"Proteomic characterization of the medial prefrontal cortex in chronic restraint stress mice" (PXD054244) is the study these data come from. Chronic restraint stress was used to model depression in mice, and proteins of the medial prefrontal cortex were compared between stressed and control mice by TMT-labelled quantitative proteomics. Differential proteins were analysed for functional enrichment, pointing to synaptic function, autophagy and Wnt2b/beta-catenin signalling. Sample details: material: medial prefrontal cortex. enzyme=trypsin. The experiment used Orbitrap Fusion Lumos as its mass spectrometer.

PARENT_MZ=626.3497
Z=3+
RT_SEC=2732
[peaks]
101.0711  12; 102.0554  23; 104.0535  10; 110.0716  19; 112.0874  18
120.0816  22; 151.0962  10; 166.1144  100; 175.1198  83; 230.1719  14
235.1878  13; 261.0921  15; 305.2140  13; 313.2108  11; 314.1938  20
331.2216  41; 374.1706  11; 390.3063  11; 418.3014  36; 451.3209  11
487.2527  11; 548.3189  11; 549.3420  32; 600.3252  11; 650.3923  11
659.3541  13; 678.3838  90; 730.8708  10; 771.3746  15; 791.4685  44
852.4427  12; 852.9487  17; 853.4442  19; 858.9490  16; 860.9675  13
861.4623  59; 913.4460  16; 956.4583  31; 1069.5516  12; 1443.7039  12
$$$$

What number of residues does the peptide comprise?
It contains 13 residues.

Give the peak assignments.
101.0711 [imm Q]; 102.0554 [imm E]; 104.0535 [imm M]; 112.0874 [imm R-NH3]; 166.1144 [y2²⁺]; 175.1198 [y1]; 261.0921 [int(ME)]; 305.2140 [whole tag]; 313.2108 [y2-H2O]; 314.1938 [y2-NH3]; 331.2216 [y2]; 390.3063 [a1]; 418.3014 [b1]; 487.2527 [y12³⁺]; 549.3420 [b2]; 600.3252 [y10²⁺]; 650.3923 [a3]; 678.3838 [b3]; 771.3746 [y6-NH3]; 791.4685 [b4]; 956.4583 [y8-NH3]; 1069.5516 [y9-NH3]

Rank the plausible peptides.
[+304.2071]-IMELLGQNEVDRR (secure, 99%)